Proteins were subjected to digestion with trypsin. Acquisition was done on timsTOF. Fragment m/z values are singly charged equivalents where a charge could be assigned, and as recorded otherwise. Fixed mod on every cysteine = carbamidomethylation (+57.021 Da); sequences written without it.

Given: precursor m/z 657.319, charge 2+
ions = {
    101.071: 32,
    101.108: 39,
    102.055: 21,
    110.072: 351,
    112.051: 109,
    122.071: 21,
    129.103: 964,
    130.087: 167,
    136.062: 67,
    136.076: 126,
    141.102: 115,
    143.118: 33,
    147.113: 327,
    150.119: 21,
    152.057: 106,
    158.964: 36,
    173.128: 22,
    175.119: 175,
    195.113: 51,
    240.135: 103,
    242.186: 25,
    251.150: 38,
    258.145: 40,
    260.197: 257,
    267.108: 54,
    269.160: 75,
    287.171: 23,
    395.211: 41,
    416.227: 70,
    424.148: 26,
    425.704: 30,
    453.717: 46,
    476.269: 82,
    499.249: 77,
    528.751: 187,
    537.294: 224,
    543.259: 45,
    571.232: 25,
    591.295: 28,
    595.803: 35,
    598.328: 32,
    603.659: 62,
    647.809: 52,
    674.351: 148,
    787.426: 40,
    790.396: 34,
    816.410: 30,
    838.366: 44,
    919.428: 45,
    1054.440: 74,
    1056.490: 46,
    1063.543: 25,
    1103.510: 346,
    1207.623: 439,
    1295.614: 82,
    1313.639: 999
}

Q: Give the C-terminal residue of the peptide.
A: K, that is, lysine.

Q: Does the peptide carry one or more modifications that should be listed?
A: No modifications to list.

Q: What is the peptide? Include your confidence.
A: KEHEQADSEIK
Chance of being right: 99%

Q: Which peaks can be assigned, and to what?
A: 147.113 y1 | 260.197 y2 | 476.269 y4 | 591.295 y5 | 790.396 y7 | 919.428 y8 | 1056.490 y9 | 528.751 y9^2+ | 258.145 b2 | 395.211 b3 | 838.366 b7 | 1054.440 b9 | 129.103 y1-H2O | 130.087 y1-NH3 | 242.186 y2-H2O | 240.135 b2-H2O | 101.108 a1 | 101.071 immonium Q | 102.055 immonium E | 110.072 immonium H